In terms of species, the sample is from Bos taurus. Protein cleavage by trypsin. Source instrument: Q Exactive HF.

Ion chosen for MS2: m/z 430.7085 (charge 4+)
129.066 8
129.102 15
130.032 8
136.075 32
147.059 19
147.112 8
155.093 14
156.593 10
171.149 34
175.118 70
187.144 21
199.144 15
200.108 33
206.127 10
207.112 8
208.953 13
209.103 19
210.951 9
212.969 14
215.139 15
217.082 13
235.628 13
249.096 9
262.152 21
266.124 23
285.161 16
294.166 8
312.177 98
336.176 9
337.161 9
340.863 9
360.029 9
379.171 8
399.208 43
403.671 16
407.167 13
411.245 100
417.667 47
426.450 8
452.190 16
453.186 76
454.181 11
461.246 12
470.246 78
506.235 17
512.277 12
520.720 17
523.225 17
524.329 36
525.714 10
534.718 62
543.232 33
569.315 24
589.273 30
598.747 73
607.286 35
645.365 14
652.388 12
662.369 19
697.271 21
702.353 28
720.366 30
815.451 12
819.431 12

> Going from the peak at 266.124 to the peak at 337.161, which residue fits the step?
The separation is 71.037, consistent with alanine (A) at residue mass 71.037.

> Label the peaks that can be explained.
136.08 imm(Y), 156.59 y2^2, 175.12 y1, 206.13 y3^2, 209.10 internal-HA, 249.10 b2-NH3, 266.12 b2, 294.17 y2-H2O, 312.18 y2, 337.16 b3, 411.25 y3, 417.67 b7^2, 426.45 p-NH3^4, 452.19 b4, 453.19 b8^2, 512.28 y8^2, 523.23 b5, 524.33 y4, 525.71 b9-H2O^2, 534.72 b9^2, 598.75 b10^2, 652.39 y5, 697.27 b6, 815.45 y6

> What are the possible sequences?
HQADAC[Propionamide]HAYQIVHR - very strong

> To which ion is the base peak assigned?
Peak m/z 411.245 -> y3: the last 3 residues (VHR), charge 1+.